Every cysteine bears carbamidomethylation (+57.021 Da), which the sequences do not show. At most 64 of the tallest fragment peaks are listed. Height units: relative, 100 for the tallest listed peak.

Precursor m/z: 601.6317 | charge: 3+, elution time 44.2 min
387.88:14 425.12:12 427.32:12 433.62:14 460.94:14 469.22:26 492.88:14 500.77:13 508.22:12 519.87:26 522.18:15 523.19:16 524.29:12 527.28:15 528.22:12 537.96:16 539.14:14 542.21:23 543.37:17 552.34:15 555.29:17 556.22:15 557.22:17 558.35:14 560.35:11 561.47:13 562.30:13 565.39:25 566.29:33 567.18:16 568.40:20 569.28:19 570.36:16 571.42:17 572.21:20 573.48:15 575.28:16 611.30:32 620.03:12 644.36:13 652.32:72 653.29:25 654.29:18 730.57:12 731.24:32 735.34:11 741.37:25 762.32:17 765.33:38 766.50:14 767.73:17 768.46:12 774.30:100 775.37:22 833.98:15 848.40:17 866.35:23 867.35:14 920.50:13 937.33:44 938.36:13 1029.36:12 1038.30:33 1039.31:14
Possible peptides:
* LR(+10)ENELTYYCCK(+8)K(+8) 99%
Modified residues: a heavy SILAC label on R2, a heavy SILAC label on K12 and a heavy SILAC label on K13; Chemical formula: C58[13C]18H121N13[15N]8O24S2; Cleavages seen: 7 of 12; Protein match: CD59 glycoprotein (CD59, P13987); Location: 79-91; Neutral mass: 1801.873 Da
Fragment assignments:
611.30 y4
774.30 y5
937.33 y6
469.22 y6^2
1038.30 y7
519.87 y7^2
762.32 y11^2
523.19 b4
652.32 b5
765.33 b6
866.35 b7
433.62 b7^2
1029.36 b8
848.40 b7-18
653.29 b5 isotope
766.50 b6 isotope
775.37 y5 isotope
867.35 b7 isotope
938.36 y6 isotope
1039.31 y7 isotope

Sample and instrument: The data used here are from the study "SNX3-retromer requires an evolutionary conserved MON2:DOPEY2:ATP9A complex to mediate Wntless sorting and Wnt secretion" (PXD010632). Sample: Homo sapiens. Recorded for this sample: strain: RPE-1; material: cell lysate; extract: GFP nanotrap immunoprecipitation; silac channels: GFP (light), GFP-SNX3 (medium), GFP-SNX12 (heavy). Proteolysis was carried out with trypsin. Instrument: LTQ Orbitrap Velos; fragmentation: CID. Fragments were measured at unit resolution, so match them within 0.5 m/z.